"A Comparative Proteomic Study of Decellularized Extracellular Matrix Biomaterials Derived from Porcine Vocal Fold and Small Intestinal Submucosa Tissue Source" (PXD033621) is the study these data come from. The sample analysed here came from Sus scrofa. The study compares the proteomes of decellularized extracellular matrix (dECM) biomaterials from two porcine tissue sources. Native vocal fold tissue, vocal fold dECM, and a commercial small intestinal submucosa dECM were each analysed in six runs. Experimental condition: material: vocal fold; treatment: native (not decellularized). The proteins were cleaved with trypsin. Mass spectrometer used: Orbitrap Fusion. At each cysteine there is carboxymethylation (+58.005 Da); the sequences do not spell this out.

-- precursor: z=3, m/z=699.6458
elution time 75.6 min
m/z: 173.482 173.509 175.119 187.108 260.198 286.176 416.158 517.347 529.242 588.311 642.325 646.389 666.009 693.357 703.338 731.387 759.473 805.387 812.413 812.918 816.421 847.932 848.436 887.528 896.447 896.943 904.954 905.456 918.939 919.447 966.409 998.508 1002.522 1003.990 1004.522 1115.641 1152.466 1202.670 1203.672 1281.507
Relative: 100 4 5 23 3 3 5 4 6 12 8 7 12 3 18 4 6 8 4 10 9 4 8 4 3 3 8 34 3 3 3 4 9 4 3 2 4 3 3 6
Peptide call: DHYILYCEGELDGQEVR
Posterior probability: 99%
Alternative assignments: nothing close
Modified residues: only the fixed ones; Elemental formula: C90H133N23O33S; Monoisotopic mass: 2095.9157 Da; Share of listed intensity explained: 23%; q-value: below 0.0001; Precursor neutral mass: 2095.916 Da
Labelled peaks:
y1: 175.119
b3: 416.158
b4: 529.242
y5: 588.311
b5: 642.325
y6: 703.338
b6: 805.387
y7: 816.421
b7: 966.409
b9: 1152.466
b10: 1281.507